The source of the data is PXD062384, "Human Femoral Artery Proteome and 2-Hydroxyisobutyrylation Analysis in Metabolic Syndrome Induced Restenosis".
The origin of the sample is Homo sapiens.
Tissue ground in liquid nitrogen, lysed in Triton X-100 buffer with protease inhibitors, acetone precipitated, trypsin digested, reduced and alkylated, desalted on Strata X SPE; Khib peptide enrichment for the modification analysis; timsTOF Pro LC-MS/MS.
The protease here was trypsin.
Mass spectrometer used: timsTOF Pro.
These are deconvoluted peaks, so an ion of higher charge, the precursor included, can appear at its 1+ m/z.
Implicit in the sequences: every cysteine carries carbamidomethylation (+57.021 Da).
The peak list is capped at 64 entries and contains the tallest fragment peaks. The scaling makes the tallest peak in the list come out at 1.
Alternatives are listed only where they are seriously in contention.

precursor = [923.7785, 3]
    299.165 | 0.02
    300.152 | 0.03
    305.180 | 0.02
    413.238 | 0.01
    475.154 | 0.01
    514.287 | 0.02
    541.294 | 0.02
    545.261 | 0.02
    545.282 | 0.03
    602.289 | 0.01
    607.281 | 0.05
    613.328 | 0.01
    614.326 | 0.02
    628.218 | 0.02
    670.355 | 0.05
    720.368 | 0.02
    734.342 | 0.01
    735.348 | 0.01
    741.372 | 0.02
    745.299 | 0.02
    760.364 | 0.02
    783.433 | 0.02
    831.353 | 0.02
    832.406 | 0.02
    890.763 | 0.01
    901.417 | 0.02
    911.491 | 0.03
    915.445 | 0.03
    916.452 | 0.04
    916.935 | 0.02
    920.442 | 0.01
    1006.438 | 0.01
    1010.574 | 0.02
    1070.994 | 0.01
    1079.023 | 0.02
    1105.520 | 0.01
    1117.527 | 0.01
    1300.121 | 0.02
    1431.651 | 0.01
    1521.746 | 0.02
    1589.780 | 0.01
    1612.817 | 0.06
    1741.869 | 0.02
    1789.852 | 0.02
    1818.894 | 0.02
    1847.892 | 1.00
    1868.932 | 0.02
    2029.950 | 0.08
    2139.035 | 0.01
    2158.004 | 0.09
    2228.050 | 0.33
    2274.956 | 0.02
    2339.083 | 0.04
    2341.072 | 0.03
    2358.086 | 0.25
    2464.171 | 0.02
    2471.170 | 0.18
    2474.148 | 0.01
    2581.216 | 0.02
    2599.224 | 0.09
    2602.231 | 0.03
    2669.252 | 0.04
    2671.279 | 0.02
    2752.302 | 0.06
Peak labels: 305.180 is y(3) +TGK; 670.355 is y(6) +HDI; 783.433 is y(7) +I; 911.491 is y(8) +Q; 1010.574 is y(9) +V; 1868.932 is y(16); 1079.023 is y(18)(2+) +QC; 2228.050 is y(19) +A; 2599.224 is y(22) +Q[+0.9840]LE; 1300.121 is y(22)(2+); 890.763 is y(23)(3+) +A; 300.152 is b(3) +VAQ[+0.9840]; 413.238 is b(4) +L; 613.328 is b(6) +EA; 741.372 is b(7) +Q; 901.417 is b(8) +C; 2139.035 is y(18)-H2O; 1105.520 is y(19)-H2O(2+); 2339.083 is y(20)-H2O; 2581.216 is y(22)-H2O
Potential peptides:
#1 VAQ[+0.9840]LEAQCQEPCKDTVQIHDITGK	highly likely
Monoisotopic mass: 2768.3109 Da | Precursor error: +1.0 ppm | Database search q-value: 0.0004 | Species: Homo sapiens | Order not shown by the fragments: Q9-T15, H19-I21, T22-K24